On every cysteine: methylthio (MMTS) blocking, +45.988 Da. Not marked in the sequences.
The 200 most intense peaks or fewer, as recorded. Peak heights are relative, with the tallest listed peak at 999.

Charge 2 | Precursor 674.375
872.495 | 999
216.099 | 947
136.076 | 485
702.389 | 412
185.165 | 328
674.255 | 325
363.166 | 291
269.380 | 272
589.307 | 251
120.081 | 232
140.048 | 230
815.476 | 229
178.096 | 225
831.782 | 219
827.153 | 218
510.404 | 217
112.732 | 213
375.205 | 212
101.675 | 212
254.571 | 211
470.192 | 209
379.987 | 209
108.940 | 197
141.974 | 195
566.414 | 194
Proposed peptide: TNFLGLLATNQR
Conf.: 99%
Next best: none in contention
Mods: none | Elemental formula: C59H98N18O18 | Calculated mass: 1346.7306 Da | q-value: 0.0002
Fragment ions: 589.307: y5, 702.389: y6, 815.476: y7, 872.495: y8, 216.099: b2, 363.166: b3, 375.205: internal NFL, 120.081: immonium F

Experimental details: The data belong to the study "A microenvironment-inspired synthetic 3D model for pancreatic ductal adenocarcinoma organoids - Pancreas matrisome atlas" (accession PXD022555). Biological source: Mus musculus. Sample conditions: strain: C57BL/6; material: pancreas; health: normal; extract: extracellular matrix proteins. Digestion protease: trypsin. Spectra were acquired on Q Exactive HF-X.